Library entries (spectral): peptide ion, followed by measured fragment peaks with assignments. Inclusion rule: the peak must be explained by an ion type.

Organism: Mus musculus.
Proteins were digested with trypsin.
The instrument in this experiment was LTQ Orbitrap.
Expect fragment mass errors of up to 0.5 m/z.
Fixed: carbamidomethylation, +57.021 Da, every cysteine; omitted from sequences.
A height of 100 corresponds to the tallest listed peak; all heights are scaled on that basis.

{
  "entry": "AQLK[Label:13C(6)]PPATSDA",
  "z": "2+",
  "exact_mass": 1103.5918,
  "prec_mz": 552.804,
  "MZ": [200.13, 205.11, 292.17, 313.33, 393.24, 447.18, 508.10, 543.92, 624.22, 640.27, 658.26, 659.35, 712.39, 774.29, 792.31, 813.36, 887.34, 900.23, 905.33],
  "intensity": [27, 5, 8, 23, 7, 13, 64, 40, 2, 4, 100, 3, 11, 3, 44, 23, 8, 15, 82],
  "ann": ["b2", "y2", "y3", "b3", "y4", "b4", "b10++ or y10-H2O++", "precursor-H2O++", "b6-NH3", "y7-H2O", "y7", "y7 13C", "b7", "y8-H2O", "y8", "b8", "y9-H2O", "b9", "y9"]
}
Posterior probability: 99%

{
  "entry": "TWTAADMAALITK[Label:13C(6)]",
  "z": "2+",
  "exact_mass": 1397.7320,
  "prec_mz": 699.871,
  "MZ": [254.29, 288.19, 480.40, 531.40, 547.42, 551.35, 622.55, 690.89, 848.36, 868.33, 919.52, 939.69, 1010.66, 1032.38, 1093.67, 1111.61, 1127.74, 1145.53],
  "intensity": [5, 7, 6, 3, 10, 8, 9, 100, 4, 13, 3, 13, 13, 5, 7, 34, 4, 6],
  "ann": ["y2", "b2", "y4", "b5", "y11-H2O++", "y5", "y6", "precursor-H2O++", "b8", "y8", "b9", "y9", "y10", "b10", "y11-H2O", "y11", "b11-H2O", "b11"]
}
Posterior probability: 99%

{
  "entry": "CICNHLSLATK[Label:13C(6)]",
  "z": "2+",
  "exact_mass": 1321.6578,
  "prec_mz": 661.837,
  "MZ": [274.17, 325.29, 434.17, 438.43, 525.48, 638.42, 652.89, 668.34, 775.51, 798.29, 799.42, 981.59, 998.27, 1032.59, 1049.44, 1050.50, 1052.34, 1069.45, 1070.55, 1170.67],
  "intensity": [4, 11, 7, 5, 31, 7, 100, 5, 7, 12, 5, 5, 8, 5, 30, 11, 5, 14, 7, 5],
  "ann": ["b2", "y3", "b3", "y4", "y5 or y9++", "y6", "precursor-H2O++", "b5-NH3", "y7", "b6", "b6 13C", "b8-NH3", "b8", "y9-NH3", "y9", "y9 13C", "b9-NH3", "b9", "b9 13C", "b10"]
}
Posterior probability: 99%

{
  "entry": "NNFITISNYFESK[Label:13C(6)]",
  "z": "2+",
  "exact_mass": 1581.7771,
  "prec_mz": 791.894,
  "MZ": [376.22, 461.28, 489.35, 516.29, 573.18, 679.32, 685.28, 703.34, 773.43, 880.41, 993.51, 1094.42, 1207.64, 1354.68],
  "intensity": [39, 31, 15, 10, 17, 10, 18, 11, 47, 75, 21, 100, 36, 11],
  "ann": ["b3", "a4", "b4", "y4", "b5-NH3", "y5", "b6-H2O", "b6", "b7-NH3", "y7", "y8", "y9", "y10", "y11"]
}
Posterior probability: 99%

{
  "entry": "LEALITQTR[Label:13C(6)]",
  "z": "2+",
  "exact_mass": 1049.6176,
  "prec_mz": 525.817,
  "MZ": [243.16, 314.20, 409.07, 410.31, 427.09, 511.14, 512.17, 516.53, 540.12, 624.34, 641.18, 737.31, 769.18, 808.39],
  "intensity": [22, 21, 5, 17, 31, 100, 8, 94, 23, 72, 13, 26, 13, 70],
  "ann": ["b2", "b3", "b4-H2O", "y3", "b4", "y4", "y4 13C", "precursor-H2O++", "b5", "y5", "b6", "y6", "b7", "y7"]
}
Posterior probability: 99%